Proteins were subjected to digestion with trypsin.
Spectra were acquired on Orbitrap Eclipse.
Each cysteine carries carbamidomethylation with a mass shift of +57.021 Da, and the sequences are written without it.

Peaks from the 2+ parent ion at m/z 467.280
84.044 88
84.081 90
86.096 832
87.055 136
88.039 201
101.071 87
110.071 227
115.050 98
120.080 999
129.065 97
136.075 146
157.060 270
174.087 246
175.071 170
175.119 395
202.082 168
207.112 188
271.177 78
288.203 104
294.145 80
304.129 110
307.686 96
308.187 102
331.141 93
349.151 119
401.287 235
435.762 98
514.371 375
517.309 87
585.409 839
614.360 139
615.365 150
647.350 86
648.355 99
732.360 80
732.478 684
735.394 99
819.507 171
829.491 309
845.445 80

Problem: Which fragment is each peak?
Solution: 86.096 -> Imm-L/I | 87.055 -> a1+ | 120.080 -> Imm-F | 174.087 -> a2+ | 175.119 -> y1+ | 202.082 -> b2+ | 271.177 -> y2-NH3+ | 288.203 -> y2+ | 331.141 -> b3-H2O+ | 349.151 -> b3+ | 401.287 -> y3+ | 514.371 -> y4+ | 585.409 -> y5+ | 732.478 -> y6+ | 819.507 -> y7+

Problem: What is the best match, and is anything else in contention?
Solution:
1. NSFALLLR | confident, 99%

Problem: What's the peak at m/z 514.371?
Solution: Assignment for m/z 514.371: y4+, i.e. the last 4 residues (LLLR), charge 1+.

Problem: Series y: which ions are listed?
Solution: y1, y2, y3, y4, y5, y6 and y7.

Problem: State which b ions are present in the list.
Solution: b2 and b3.